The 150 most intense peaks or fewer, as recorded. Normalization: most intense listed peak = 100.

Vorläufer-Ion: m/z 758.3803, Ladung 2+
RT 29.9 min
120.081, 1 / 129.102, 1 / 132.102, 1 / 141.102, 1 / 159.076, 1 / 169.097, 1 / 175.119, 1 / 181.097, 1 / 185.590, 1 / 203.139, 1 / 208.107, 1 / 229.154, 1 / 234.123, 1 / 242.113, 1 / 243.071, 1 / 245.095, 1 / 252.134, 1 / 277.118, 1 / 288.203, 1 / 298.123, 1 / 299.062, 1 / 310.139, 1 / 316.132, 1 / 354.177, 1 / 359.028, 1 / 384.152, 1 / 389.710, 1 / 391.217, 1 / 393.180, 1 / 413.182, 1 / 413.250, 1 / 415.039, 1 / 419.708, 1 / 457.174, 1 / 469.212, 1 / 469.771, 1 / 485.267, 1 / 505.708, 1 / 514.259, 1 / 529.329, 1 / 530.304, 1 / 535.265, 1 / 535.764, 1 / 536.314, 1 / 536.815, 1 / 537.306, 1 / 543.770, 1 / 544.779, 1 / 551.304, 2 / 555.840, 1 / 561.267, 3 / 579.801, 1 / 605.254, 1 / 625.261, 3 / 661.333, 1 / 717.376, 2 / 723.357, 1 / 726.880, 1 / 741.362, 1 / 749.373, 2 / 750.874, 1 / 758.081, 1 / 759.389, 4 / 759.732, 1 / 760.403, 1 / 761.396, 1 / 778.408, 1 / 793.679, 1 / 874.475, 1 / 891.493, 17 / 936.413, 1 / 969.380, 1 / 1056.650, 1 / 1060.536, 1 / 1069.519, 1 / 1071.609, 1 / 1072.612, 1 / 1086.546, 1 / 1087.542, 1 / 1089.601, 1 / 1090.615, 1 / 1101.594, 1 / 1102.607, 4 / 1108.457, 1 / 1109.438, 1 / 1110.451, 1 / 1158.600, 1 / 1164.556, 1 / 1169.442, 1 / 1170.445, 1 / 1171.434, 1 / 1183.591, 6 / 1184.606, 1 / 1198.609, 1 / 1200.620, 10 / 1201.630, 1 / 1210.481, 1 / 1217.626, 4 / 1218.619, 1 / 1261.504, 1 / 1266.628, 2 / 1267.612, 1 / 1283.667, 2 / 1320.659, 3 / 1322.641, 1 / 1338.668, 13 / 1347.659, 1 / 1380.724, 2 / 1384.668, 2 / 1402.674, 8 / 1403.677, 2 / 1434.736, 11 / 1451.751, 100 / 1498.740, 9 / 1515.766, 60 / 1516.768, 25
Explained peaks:
* 132.102 = y1 +L
* 288.203 = y2 +R
* 891.493 = y6
* 1200.620 = y9 +PPD
* 1347.659 = y10 +M[Oxidation]
* 169.097 = b2 +AP
* 316.132 = b3 +M[Oxidation]
* 413.182 = b4 +P
* 625.261 = b6 +PD
* 1384.668 = b11
* 874.475 = y6-NH3
* 1086.546 = y8-NH3
* 543.770 = y8-NH3²⁺
* 1183.591 = y9-NH3
* 1283.667 = y10-CH4SO
* 252.134 = b3-CH4SO
* 298.123 = b3-H2O
* 561.267 = b6-CH4SO
* 1164.556 = b10-CH4SO
* 1320.659 = b11-CH4SO
* 141.102 = a2
* 749.373 = p-H2O²⁺
* 120.081 = immonium F
* 1087.542 = y8-NH3 M+1
* 1201.630 = y9 M+1
Candidates:
- APM[Oxidation]PPDHFYRRL 0.90
Modified residues: oxidation on M3 | Calculated monoisotopic mass: 1514.7453 Da | Backbone bonds with an ion: 6 of 11 | Protein: Ribosomal oxygenase 1 (RIOX1, Q9H6W3) | Residues: 211-222 | Organism: Homo sapiens | Observed mass: 1514.746 Da | Order not fixed by the main ion series: A1-P2, P5-D6, H7-R10

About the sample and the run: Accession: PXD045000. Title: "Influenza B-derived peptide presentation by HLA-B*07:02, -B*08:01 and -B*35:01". The origin of the sample is Homo sapiens. The sample: strain: C1R.B*07:02; material: B-lymphoblastoid cells; genotype: transfected with HLA-B*07:02; treatment: uninfected; extract: HLA class I peptides immunopurified with W6/32 antibody; fraction: pool 7. Data were acquired on peptides that had not been treated with a protease. Instrument of acquisition: Q Exactive.